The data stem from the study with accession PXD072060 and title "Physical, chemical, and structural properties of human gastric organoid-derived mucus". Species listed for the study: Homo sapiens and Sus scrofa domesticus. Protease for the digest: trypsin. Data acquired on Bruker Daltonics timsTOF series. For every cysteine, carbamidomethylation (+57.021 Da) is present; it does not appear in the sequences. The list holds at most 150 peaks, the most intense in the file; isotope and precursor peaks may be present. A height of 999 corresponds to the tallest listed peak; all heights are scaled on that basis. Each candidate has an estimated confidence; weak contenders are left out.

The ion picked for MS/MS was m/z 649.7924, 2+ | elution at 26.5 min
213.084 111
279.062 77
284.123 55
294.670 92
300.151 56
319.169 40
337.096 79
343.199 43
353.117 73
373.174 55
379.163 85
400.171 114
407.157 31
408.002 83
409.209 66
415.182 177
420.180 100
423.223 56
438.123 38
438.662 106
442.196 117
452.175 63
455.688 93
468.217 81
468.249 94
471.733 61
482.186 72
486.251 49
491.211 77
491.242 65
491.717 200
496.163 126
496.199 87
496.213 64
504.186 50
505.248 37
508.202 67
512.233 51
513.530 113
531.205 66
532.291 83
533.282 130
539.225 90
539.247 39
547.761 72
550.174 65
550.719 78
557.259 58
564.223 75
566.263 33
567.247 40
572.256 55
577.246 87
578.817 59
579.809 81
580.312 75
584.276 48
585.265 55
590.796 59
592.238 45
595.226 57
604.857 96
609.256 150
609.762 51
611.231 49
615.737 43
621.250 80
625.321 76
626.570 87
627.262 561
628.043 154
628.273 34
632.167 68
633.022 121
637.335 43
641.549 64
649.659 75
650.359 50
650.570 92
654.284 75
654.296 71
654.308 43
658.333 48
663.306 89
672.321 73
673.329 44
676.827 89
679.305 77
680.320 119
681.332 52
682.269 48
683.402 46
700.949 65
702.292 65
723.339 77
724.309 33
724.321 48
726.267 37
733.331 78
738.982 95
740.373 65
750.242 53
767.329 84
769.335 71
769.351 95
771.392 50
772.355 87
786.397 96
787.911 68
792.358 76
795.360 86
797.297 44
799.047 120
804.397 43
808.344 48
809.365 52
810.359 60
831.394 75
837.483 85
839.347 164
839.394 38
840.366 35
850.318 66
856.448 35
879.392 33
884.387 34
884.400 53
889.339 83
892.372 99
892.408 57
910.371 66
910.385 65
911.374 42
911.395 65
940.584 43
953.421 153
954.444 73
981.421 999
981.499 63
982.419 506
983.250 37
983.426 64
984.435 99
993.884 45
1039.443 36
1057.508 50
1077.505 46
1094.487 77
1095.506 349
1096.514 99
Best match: LGEDPDPDAAIEG (99%)
Modifications: none
Calculated mass: 1297.5674 Da
Error: +2.2 ppm
Matched intensity: 29%
Bonds covered: 9 of 12
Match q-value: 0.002
Protein match: Prothrombin (F2, P00735)
Protein positions: 304-316
Precursor neutral mass: 1297.570 Da
Order not fixed by the main ion series: L1-E3, E12-G13
Ion assignments: internal PDA = 284.123; b3 = 300.151; b4 = 415.182; internal PDAAI = 468.249; b5 = 512.233; y6-18 = 557.259; b6-18 = 609.256; b6 = 627.262; y7-18 = 654.296; y7 = 672.321; y7 M+1 = 673.329; b7 = 724.321; y8-18 = 769.335; b8 = 839.347; y9 = 884.400; b9-18 = 892.372; b9 = 910.385; b9 M+1 = 911.395; a10 = 953.421; b10 = 981.421; b10 M+1 = 982.419; b10 M+2 = 983.426; b11 = 1094.487